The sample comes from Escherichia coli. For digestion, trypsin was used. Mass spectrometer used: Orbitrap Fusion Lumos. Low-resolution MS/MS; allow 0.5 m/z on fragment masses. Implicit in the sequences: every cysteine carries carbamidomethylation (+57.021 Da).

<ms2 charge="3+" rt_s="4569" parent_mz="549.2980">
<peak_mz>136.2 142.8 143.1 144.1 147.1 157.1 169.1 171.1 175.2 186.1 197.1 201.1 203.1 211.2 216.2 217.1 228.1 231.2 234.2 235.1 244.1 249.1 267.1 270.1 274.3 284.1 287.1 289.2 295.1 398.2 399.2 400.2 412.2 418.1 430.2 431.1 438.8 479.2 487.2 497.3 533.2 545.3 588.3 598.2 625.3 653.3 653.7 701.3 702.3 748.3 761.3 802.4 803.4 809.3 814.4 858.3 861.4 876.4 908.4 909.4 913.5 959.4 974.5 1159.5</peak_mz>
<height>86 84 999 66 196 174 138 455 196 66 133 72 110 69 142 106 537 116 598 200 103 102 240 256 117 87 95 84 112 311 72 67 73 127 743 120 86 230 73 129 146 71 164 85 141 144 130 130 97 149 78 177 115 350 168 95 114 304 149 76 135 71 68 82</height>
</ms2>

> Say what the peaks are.
a2 at 143.1, y4 at 430.2, y2 at 234.2, b3 at 228.1, b2 at 171.1, y7 at 809.3, y1 at 147.1, y8 at 908.4, y12++ at 653.3, y4 13C at 431.1, immonium Y at 136.2, y8 13C at 909.4, y4-H2O at 412.2, y5 at 545.3

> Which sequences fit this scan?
{"AVGLPGDKVTYDPVSK": "confident"}

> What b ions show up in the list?
b2 and b3.

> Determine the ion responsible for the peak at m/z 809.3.
The peak at m/z 809.3 comes from y7, that is, the last 7 residues (TYDPVSK), charge 1+.